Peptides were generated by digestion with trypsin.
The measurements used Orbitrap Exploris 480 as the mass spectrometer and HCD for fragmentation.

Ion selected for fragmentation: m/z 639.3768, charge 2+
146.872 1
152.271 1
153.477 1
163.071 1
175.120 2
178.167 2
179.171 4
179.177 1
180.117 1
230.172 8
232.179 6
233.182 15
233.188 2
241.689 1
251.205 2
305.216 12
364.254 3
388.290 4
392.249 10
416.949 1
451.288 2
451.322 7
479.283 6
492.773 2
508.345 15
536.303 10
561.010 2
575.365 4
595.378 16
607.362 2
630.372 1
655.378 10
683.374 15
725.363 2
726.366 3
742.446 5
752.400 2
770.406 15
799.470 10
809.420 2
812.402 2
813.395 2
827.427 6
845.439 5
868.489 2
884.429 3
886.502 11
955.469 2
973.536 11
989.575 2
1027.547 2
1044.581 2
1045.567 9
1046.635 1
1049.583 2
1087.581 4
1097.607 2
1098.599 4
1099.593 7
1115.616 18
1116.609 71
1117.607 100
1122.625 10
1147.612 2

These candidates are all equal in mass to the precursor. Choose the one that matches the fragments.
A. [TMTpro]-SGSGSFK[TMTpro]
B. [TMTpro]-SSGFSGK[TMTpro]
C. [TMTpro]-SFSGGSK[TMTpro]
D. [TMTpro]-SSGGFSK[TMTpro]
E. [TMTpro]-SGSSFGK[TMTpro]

B, peptide [TMTpro]-SSGFSGK[TMTpro]. Match counts for b and y ions: 6 for A, 12 for B, 6 for C, 8 for D and 8 for E.

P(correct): 99%
Fragment assignments:
intact tag	305.216
a1	364.254
b1	392.249
a2	451.288
y1	451.322
b2	479.283
y2	508.345
b3	536.303
y3	595.378
precursor-H2O²⁺	630.372
a4	655.378
b4	683.374
y4	742.446
b5-H2O	752.400
b5	770.406
y5	799.470
b6-H2O	809.420
b6	827.427
y6-H2O	868.489
y6	886.502